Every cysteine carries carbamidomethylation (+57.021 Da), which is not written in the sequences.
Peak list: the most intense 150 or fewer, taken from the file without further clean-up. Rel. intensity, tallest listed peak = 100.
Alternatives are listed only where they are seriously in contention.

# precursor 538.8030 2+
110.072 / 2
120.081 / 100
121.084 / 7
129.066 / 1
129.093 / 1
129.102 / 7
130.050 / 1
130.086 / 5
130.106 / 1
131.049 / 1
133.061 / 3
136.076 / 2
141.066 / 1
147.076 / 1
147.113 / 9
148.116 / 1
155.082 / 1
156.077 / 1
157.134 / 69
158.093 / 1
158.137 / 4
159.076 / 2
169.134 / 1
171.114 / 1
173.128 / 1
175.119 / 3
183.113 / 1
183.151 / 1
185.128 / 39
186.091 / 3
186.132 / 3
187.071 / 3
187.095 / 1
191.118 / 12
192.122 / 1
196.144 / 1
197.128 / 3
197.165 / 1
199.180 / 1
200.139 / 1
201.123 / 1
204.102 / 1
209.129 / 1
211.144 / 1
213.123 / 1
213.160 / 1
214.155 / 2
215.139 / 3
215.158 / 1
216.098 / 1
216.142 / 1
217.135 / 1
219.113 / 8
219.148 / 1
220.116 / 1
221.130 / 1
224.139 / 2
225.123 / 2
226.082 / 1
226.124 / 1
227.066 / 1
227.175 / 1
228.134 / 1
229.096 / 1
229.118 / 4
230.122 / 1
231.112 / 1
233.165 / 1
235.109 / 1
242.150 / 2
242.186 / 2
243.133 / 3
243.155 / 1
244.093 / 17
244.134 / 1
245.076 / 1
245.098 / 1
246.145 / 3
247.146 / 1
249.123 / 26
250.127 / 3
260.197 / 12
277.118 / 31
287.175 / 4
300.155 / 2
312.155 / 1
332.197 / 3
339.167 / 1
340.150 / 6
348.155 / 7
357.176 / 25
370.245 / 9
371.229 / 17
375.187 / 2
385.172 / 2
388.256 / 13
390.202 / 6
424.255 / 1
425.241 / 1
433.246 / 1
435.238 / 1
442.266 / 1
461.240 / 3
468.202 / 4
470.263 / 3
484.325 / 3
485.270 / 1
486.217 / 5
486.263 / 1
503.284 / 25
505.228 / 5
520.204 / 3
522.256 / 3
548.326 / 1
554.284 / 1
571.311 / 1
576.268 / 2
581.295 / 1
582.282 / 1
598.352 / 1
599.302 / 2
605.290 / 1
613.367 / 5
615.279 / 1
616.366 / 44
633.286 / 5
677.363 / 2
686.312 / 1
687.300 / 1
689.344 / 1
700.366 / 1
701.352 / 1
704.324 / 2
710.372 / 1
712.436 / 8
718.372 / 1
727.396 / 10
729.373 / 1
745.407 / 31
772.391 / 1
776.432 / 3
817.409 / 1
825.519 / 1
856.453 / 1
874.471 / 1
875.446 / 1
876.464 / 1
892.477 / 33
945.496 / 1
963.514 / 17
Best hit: LAFEIDQLK
Conf.: very high
Molecular formula: C50H81N11O15
Share of listed intensity explained: 84%
Bond coverage: 8 of 8
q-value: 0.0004
Order taken from the database: none
Marked peaks:
  120.081 immonium F
  157.134 a2+
  616.366 y5+
  185.128 b2+
  892.477 y7+
  277.118 internal FE
  745.407 y6+
  249.123 internal FE-CO
  357.176 internal IDQ
  503.284 y4+
  963.514 y8+
  371.229 y3-NH3+
  244.093 internal DQ
  388.256 y3+
  260.197 y2+
  191.118 internal AF-CO
  727.396 y6-H2O+
  147.113 y1+
  370.245 y3-H2O+
  219.113 internal AF
  348.155 internal AFE
  129.102 y1-H2O+
  121.084 immonium F 13C
  390.202 internal FEI
  505.228 internal FEID
  130.086 y1-NH3+
  486.217 internal EIDQ
  158.137 a2+ 13C
  229.118 internal ID
  243.133 internal EI
  250.127 internal FE-CO 13C
  461.240 b4+
  332.197 b3+
  186.132 b2+ 13C
  215.139 internal EI-CO
  470.263 internal IDQL
  242.150 internal QL
  225.123 internal EI-H2O
  214.155 internal QL-CO
  242.186 y2-H2O+
  433.246 a4+
  201.123 internal ID-CO
  245.098 internal DQ 13C
  817.409 b7+
  192.122 internal AF-CO 13C
  875.446 y7-NH3+
  485.270 y4-H2O+
  945.496 y8-H2O+
  220.116 internal AF 13C
  598.352 y5-H2O+
  148.116 y1+ 13C
  244.134 internal EI 13C
  874.471 y7-H2O+
  130.106 y1-H2O+ 13C
  216.098 internal DQ-CO
  216.142 internal EI-CO 13C
  215.158 internal QL-CO 13C
  226.124 internal EI-H2O 13C
  230.122 internal ID 13C
  243.155 internal QL 13C
  689.344 b6+

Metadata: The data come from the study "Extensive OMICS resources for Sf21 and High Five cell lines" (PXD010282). Species listed for the study: Spodoptera frugiperda and Trichoplusia ni. Sample details: strain: Sf21; material: cells; extract: tryptic peptides, high pH reversed-phase prefractionated; method: MaxQuant Andromeda peak list, HCD FTMS. The proteins had been digested by trypsin. These are deconvoluted peaks, so an ion of higher charge, the precursor included, can appear at its 1+ m/z.